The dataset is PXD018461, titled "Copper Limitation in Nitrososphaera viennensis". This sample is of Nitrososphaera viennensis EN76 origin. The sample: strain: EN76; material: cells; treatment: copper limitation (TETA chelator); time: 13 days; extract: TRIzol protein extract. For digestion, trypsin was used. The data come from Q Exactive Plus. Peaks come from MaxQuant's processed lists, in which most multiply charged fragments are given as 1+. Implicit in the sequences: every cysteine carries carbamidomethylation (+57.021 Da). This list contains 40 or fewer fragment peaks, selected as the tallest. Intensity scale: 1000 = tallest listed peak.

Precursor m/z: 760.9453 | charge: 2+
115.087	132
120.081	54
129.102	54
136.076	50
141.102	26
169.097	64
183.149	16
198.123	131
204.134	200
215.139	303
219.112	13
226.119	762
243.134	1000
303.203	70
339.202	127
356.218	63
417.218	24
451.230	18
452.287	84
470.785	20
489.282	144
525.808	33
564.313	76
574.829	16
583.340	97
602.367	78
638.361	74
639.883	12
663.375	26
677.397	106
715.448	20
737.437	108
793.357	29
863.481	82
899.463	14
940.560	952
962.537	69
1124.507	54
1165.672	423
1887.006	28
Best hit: LEIPQPQIIWVGK
Probability: 0.99
Mods: none | Calculated mass: 1519.8762 Da | Share of listed intensity explained: 86% | Bonds covered: 8 of 12 | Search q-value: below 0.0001 | Measured neutral mass: 1519.876 Da | Order not shown by the fragments: L1-E2, P4-Q5, P6-Q7, G12-K13
Explained peaks: {"y(1)-H2O": 129.10, "int(PQ-CO)": 198.12, "y(2)": 204.13, "a(2)": 215.14, "int(PQ)": 226.12, "b(2)": 243.13, "y(3)": 303.20, "int(IPQ)": 339.20, "b(3)": 356.22, "int(PQPQ)": 451.23, "int(PQII)": 452.29, "y(8)++": 470.79, "y(4)": 489.28, "int(PQPQI)": 564.31, "y(10)-NH3++": 574.83, "y(10)++": 583.34, "y(5)": 602.37, "y(11)++": 639.88, "int(PQPQII)": 677.40, "y(6)": 715.45, "int(PQIIWV)": 737.44, "y(8)": 940.56, "y(10)": 1165.67}